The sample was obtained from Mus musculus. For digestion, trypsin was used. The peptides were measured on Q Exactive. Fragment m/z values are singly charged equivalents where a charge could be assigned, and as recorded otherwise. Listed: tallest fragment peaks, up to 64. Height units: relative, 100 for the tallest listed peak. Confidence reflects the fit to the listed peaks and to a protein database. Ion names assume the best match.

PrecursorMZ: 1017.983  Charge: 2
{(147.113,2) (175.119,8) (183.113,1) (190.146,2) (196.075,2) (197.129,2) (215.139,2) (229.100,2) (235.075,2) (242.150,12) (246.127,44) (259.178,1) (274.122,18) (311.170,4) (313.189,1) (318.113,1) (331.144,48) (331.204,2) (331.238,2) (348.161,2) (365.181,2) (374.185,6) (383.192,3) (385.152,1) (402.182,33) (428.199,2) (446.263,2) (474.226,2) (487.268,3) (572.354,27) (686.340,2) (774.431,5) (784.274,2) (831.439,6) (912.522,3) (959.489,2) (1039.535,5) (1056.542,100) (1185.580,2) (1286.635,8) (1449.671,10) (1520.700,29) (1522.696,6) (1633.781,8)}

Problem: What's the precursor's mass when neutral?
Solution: 2033.951 Da [(m/z − 1.00728) × 2].

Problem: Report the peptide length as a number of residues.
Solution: Length: 20 residues.

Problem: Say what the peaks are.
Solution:
175.12 → y(1) +R
331.20 → y(3) +GV
572.35 → y(5) +LQ
831.44 → y(8) +GSD
959.49 → y(10) +GA
1056.54 → y(11) +P
1185.58 → y(12) +E
1286.64 → y(13) +T
1449.67 → y(14) +M(diox)
1520.70 → y(15) +A
1633.78 → y(16) +I
274.12 → b(2) +C(cam)I
331.14 → b(3) +G
402.18 → b(4) +A
246.13 → a(2)
374.19 → a(4)
235.08 → int AM(diox)
242.15 → int LQ
313.19 → int GAIA
348.16 → int IAM(diox)

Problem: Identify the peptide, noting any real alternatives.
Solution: C(cam)IGAIAM(diox)TEPGAGSDLQGVR - strong, 90%

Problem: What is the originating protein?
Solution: Long-chain specific acyl-CoA dehydrogenase, mitochondrial (Acadl, P51174), residues 166 to 185.

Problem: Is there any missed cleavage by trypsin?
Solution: No missed sites.

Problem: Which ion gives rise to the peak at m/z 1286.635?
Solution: m/z 1286.635 is identified as y(13), representing the last 13 residues (TEPGAGSDLQGVR), charge 1+.

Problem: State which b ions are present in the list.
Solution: b2, b3 and b4.